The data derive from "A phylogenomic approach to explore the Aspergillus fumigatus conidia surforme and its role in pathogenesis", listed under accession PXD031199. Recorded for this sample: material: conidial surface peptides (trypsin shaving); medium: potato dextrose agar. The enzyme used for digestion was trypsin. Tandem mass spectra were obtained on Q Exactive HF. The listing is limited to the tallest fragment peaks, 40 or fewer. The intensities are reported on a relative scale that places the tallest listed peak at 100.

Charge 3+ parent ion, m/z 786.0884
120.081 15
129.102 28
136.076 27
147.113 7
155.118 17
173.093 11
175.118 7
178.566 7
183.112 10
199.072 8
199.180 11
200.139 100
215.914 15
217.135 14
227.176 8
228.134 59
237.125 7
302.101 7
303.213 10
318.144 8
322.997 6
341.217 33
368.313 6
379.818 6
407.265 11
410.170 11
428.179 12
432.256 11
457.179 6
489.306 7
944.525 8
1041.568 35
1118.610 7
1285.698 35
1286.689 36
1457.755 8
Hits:
  NILIATGSEATPFPGLNIDEKR 0.90
Molecular formula: C104H170N28O34 | Calculated monoisotopic mass: 2355.2434 Da | Intensity explained: 57% | Bond coverage: 9 of 21 | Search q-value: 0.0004 | Precursor neutral mass: 2355.243 Da | Residues whose order the peaks leave open: N1-I2, I4-E9, A10-T11, P12-F13, G15-D19
Explained peaks:
120.081 15 immonium F
129.102 28 ?
136.076 27 ?
147.113 7 ?
155.118 17 ?
173.093 11 internal AT
175.118 7 y(1)
178.566 7 ?
183.112 10 ?
199.072 8 ?
199.180 11 internal IL-CO
200.139 100 a(2)
215.914 15 ?
217.135 14 ?
227.176 8 internal IL
228.134 59 b(2)
237.125 7 ?
302.101 7 ?
303.213 10 y(2)
318.144 8 ?
322.997 6 ?
341.217 33 b(3)
368.313 6 ?
379.818 6 ?
407.265 11 ?
410.170 11 ?
428.179 12 ?
432.256 11 y(3)
457.179 6 ?
489.306 7 ?
944.525 8 y(8)
1041.568 35 y(9)
1118.610 7 ?
1285.698 35 y(11)
1286.689 36 ?
1457.755 8 y(13)